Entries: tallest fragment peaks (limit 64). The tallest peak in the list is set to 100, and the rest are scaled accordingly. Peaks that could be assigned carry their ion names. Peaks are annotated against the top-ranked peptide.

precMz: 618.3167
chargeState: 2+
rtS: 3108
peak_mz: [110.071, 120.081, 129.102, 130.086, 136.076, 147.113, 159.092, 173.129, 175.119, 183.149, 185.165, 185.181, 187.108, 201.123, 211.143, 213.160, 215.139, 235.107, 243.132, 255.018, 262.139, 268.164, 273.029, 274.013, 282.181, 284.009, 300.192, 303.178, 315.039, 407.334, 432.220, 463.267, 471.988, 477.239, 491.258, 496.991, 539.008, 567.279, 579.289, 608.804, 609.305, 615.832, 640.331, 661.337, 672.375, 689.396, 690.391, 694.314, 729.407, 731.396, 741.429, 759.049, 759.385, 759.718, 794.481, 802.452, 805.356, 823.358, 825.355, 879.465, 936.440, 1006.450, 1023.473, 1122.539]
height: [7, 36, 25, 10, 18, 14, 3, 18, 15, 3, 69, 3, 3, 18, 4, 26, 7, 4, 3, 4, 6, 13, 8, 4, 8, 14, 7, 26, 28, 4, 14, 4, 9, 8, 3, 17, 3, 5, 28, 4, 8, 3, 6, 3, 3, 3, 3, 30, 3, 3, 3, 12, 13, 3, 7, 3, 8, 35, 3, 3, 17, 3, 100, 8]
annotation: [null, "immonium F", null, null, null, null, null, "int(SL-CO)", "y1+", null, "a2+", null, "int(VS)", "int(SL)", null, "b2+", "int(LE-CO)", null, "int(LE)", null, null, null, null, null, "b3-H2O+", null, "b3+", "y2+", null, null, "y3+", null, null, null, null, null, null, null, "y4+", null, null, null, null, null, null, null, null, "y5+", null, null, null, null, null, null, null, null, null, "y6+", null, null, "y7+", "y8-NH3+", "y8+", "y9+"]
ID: IVSLEDFEQR
P(correct): 0.99
Mods: none | Backbone bonds with an ion: 9 of 9

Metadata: The sample was prepared from Homo sapiens. Dissociation method: HCD.